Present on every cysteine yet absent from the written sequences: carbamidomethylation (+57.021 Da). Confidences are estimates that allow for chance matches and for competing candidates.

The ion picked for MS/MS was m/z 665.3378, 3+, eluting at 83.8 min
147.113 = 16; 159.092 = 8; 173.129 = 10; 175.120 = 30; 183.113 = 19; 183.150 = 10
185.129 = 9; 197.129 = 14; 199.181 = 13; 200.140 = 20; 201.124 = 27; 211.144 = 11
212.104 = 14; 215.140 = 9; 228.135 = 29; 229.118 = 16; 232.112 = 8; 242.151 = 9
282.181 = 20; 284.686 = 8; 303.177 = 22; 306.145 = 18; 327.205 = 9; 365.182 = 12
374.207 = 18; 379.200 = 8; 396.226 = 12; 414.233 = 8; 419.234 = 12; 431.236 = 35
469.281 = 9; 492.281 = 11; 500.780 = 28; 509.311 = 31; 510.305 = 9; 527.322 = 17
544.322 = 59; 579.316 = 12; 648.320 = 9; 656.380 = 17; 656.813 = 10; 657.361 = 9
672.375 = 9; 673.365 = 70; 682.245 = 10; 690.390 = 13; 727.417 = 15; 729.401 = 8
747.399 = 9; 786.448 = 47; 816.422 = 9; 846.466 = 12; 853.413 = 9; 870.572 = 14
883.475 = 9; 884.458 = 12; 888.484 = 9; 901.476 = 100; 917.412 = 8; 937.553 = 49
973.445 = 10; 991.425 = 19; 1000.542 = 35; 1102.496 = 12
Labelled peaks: 175.12 -> y1; 303.18 -> y2; 431.24 -> y3; 544.32 -> y4; 673.37 -> y5; 786.45 -> y6; 901.48 -> y7; 1000.54 -> y8; 500.78 -> y8 2+; 228.14 -> b2; 327.21 -> b3; 414.23 -> b4; 527.32 -> b5; 690.39 -> b6; 747.40 -> b7; 883.48 -> y7-H2O; 884.46 -> y7-NH3; 396.23 -> b4-H2O; 509.31 -> b5-H2O; 672.38 -> b6-H2O; 729.40 -> b7-H2O; 816.42 -> b8-H2O; 200.14 -> a2; 173.13 -> internal-SI-CO; 183.11 -> internal-SI-H2O; 201.12 -> internal-SI; 229.12 -> internal-DL; 242.15 -> internal-LQ
Putative peptide: QVVSIYGSCVDLELQQR (prob. 0.99)
Modified residues: only the fixed ones
Molecular formula: C85H140N24O29S
Theoretical neutral mass: 1992.9939 Da
Bond coverage: 14 of 16
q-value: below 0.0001
From protein: AP-1 complex subunit gamma-like 2 (Ap1g2, O88512)
Taxon: Mus musculus
Precursor neutral mass: 1992.992 Da

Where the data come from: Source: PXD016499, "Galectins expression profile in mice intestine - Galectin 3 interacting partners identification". The sample material stems from Mus musculus. Sample conditions: strain: C57BL/6; material: jejunum enterocytes. Proteins were digested with trypsin. Fragmentation = HCD.